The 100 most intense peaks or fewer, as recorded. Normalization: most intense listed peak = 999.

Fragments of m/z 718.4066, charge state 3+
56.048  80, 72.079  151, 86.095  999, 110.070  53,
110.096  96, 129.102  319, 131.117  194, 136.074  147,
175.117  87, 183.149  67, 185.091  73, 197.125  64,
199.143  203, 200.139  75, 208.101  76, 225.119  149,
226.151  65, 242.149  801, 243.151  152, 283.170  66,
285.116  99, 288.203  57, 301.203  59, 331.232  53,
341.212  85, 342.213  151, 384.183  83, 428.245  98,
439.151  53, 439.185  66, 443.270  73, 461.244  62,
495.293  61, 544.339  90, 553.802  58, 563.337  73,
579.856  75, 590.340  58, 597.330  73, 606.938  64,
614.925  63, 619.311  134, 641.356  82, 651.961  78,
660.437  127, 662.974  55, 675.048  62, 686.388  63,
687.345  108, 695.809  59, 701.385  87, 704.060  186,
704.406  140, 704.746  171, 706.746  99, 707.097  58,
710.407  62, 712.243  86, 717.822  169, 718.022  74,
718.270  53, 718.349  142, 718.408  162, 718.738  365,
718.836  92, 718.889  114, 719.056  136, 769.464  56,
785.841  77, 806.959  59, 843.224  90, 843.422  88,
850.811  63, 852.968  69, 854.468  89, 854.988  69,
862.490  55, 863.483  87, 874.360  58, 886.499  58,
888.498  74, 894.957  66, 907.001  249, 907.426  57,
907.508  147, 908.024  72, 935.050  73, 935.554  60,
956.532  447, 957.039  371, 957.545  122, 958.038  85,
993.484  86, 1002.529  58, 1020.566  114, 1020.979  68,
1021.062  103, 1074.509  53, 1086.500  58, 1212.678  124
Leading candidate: IQVSNTK(+43.01)KPLFFYVNLAK
P(correct): 0.55
Close rivals: IQVSNTKK(+43.01)PLFFYVNLAK - 0.30
Observed mass: 2152.198 Da
Annotation under the best match:
ion	m/z
Imm-V	72.08
Imm-L/I	86.10
y1-H2O	129.10
Imm-Y	136.07
y2-H2O	200.14
b2-NH3	225.12
b2	242.15
b2 iso1	243.15
y3	331.23
b3	341.21
b4	428.25
y5	544.34
b11-H2O++	641.36
precursor+++	718.41
precursor+++ iso1	718.74
y7	854.47
b14++	854.99
y14++	863.48
y15++	907.00
y15++ iso1	907.51
y16++	956.53
y16++ iso1	957.04
y16++ iso2	957.55
y17++	1020.57
y17++ iso1	1021.06

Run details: Sampled organism(s): Morus alba. The sample: material: suspension culture cells; extract: total protein, phenol extraction, tryptic digest. Proteins were cut into peptides with trypsin. Peptides were fragmented with CID and the spectra were recorded on 6550 iFunnel Q-TOF LC/MS.